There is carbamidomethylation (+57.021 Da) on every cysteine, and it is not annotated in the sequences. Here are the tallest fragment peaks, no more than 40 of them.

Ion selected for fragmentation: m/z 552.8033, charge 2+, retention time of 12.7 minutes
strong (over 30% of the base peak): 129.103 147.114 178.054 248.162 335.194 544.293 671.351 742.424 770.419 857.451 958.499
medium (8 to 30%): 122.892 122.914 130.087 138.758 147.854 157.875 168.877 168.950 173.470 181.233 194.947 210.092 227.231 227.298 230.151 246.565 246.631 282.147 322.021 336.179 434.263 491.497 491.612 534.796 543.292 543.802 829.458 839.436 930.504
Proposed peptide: RDVTAQVSTK
Conf.: 0.99
Modified residues: none | Formula: C45H81N15O17 | Calculated mass: 1103.5935 Da | Matched intensity: 69% | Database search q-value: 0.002 | Taxon: Kuenenia stuttgartiensis | Order taken from the database: R1-A5
Labelled peaks: b6 (671.351); y3 (335.194); b7 (770.419); a7 (742.424); y2 (248.162); y1 (147.114); b8 (857.451); y1-18 (129.103); parent-17^2+ (544.293); b9 (958.499); b5 (543.292); parent-18^2+ (543.802); a9 (930.504); b8-18 (839.436); b6^2+ (336.179); y1-17 (130.087); a8 (829.458); y2-18 (230.151); y4 (434.263)

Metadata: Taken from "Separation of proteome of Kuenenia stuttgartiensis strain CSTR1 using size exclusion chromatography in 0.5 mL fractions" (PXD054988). Organism: Candidatus Kuenenia stuttgartensis. Conditions of this sample: run type: fraction series; strain: CSTR1; material: cell extract; extract: size exclusion fraction F4 (0.5 mL); fraction: F4. The sample was digested using trypsin. The peptide ions were fragmented by HCD; the mass spectrometer was Orbitrap Fusion.